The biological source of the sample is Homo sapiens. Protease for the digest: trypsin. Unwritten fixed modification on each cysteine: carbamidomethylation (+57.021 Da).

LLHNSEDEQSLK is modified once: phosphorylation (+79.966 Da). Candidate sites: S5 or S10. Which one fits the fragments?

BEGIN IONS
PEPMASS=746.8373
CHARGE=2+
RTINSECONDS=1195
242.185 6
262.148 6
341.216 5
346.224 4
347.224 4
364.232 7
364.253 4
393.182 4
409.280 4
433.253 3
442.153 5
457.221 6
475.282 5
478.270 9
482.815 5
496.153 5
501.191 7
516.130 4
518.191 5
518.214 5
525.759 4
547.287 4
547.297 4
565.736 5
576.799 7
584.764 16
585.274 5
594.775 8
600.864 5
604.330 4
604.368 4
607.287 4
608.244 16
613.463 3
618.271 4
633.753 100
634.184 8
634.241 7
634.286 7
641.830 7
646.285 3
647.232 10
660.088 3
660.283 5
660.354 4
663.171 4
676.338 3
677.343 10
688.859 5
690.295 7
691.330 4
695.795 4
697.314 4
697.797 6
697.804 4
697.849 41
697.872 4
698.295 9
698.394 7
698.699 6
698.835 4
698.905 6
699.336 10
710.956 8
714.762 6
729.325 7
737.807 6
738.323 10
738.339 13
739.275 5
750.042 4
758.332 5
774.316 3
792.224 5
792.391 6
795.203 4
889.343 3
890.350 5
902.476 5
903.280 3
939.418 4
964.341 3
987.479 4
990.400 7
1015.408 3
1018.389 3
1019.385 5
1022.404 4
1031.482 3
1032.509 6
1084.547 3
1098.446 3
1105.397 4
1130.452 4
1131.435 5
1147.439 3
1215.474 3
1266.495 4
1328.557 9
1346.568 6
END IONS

The peptide is LLHNS[+79.9663]EDEQSLK, with the modification on S5. A modification at S5 accounts for y3 at 347.224, y4 at 475.282 and y5 at 604.330, whereas one at S10 does not.

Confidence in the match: 99%
Fragment ions: 347.224 is y3 | 475.282 is y4 | 604.330 is y5 | 1015.408 is y8 | 1266.495 is y10 | 633.753 is y10^2 | 690.295 is y11^2 | 364.232 is b3 | 478.270 is b4 | 774.316 is b6 | 889.343 is b7 | 1018.389 is b8 | 1346.568 is b11 | 242.185 is y2-18 | 1031.482 is y9-98 | 584.764 is y10-98^2 | 346.224 is b3-18 | 547.297 is b5-98 | 676.338 is b6-98 | 501.191 is b8-17^2 | 1215.474 is b10-18 | 608.244 is b10-18^2 | 1328.557 is b11-18 | 697.849 is precursor-98^2 | 738.323 is precursor-17^2